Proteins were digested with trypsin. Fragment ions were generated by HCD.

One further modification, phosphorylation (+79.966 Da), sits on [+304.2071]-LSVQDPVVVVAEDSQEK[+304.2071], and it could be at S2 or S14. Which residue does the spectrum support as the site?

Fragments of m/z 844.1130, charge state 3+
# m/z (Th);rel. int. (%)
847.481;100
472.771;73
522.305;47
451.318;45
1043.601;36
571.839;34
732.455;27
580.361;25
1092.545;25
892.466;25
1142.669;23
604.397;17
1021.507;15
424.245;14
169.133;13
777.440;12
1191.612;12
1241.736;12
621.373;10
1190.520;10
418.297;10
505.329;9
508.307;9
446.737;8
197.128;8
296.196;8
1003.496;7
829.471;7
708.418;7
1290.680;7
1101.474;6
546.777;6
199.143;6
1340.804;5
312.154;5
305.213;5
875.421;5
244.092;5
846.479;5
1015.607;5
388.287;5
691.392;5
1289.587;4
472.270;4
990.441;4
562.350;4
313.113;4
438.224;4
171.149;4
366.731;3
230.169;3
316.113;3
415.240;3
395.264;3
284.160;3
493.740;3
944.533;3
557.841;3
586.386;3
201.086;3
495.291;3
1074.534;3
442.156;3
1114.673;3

The ions b4+ at 732.455, b5+ at 847.481 and b7+ at 1043.601 fit S14 and not S2. S14 carries the modification: [+304.2071]-LSVQDPVVVVAEDS[+79.9663]QEK[+304.2071].

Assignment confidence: very high, 99%
Peak annotations: internal PV-CO = 169.133; internal VV-CO = 171.149; internal PV = 197.128; internal VV = 199.143; internal AE = 201.086; internal QD = 244.092; internal PVV = 296.196; intact tag = 305.213; internal DPV = 312.154; internal AED = 316.113; internal PVVV = 395.264; b1+ = 418.297; y5-H3PO4++ = 446.737; y1+ = 451.318; b2+ = 505.329; y7-H3PO4++ = 546.777; y2-H2O+ = 562.350; y2+ = 580.361; b3-H2O+ = 586.386; b3+ = 604.397; y3-NH3+ = 691.392; y3+ = 708.418; b4+ = 732.455; y4-H3PO4+ = 777.440; b5-H2O+ = 829.471; b5+ = 847.481; y4+ = 875.421; y5-H3PO4+ = 892.466; b6+ = 944.533; y5+ = 990.441; a7+ = 1015.607; y6-H3PO4+ = 1021.507; b7+ = 1043.601; y7-H3PO4+ = 1092.545; y6-H2O+ = 1101.474; a8+ = 1114.673; b8+ = 1142.669; y7+ = 1190.520; y8-H3PO4+ = 1191.612; b9+ = 1241.736; y8+ = 1289.587; y9-H3PO4+ = 1290.680; b10+ = 1340.804